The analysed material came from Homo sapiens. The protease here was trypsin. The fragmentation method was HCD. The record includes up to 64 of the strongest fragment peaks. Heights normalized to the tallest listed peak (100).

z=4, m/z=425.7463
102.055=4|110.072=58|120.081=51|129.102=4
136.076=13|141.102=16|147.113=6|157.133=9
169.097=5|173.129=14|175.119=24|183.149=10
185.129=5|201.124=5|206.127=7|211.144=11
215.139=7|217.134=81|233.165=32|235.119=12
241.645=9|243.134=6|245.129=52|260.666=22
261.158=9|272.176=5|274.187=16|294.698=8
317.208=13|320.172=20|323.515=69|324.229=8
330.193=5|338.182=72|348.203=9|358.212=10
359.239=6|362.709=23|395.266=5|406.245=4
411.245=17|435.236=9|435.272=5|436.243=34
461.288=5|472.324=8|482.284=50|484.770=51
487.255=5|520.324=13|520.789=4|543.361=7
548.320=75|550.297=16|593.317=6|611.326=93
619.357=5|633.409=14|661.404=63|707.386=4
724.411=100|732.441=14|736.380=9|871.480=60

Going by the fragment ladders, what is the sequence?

Precursor m/z = 425.7463, charge = 4+, neutral mass = 1698.956 Da.

y series, reading in from the C-terminus, initial value water plus a proton (19.018):
y1 175.119: +156.101 = R
y2 274.187: +99.068 = V
y3 411.245: +137.058 = H
y4 482.284: +71.039 = A
y5 611.326: +129.042 = E
y6 724.411: +113.085 = L/I
y7 871.480: +147.069 = F
The gap from the last y ion to the whole peptide (MH+) is 828.48, which corresponds to a gap of unknown composition

From the N-terminus, the b series, with one proton (1.007) as its origin:
b2 201.124: +200.117 = a gap that may be L/I + S, or T + V (this step gives no order)
b3 338.182: +137.058 = H
b4 435.236: +97.054 = P
b5 548.320: +113.084 = L/I
b6 661.404: +113.084 = L/I
b7 732.441: +71.037 = A

Given the precursor mass, the b ion at 732.441 and the y ion at 871.480 break bonds that are 97.05 apart: P

Putting the steps together: [gap 200.117]HPLLAPFLEAHVR. This is not a full sequence. Read L as L or I.

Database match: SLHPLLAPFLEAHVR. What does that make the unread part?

200.117 = SL (calculated 200.116)
Calculated mass 1698.957 Da; observed 1698.956 Da.

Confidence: high
Peak annotations:
- y1, 175.119
- y2, 274.187
- y3, 411.245
- y3^2, 206.127
- y4, 482.284
- y4^2, 241.645
- y5, 611.326
- y6, 724.411
- y6^2, 362.709
- y7, 871.480
- y7^2, 436.243
- y8^2, 484.770
- y8^3, 323.515
- b2, 201.124
- b3, 338.182
- b4, 435.236
- b5, 548.320
- b6, 661.404
- b7, 732.441
- y5-H2O, 593.317
- y6-NH3, 707.386
- b3-H2O, 320.172
- b8-H2O^2, 406.245
- a2, 173.129
- a5, 520.324
- a6, 633.409
- internal AP-CO, 141.102
- internal LA-CO, 157.133
- internal AP, 169.097
- internal PL-CO, 183.149
- internal LA, 185.129
- internal PL, 211.144
- internal LE-CO, 215.139
- internal PF-CO, 217.134
- internal FL-CO, 233.165
- internal HP, 235.119
- internal LE, 243.134
- internal PF, 245.129
- internal FL, 261.158
- internal PLL, 324.229
- internal LHP, 348.203
- internal PFL, 358.212
- internal PLLA, 395.266
- internal LHPL, 461.288
- internal PFLE, 487.255
- imm E, 102.055
- imm H, 110.072
- imm F, 120.081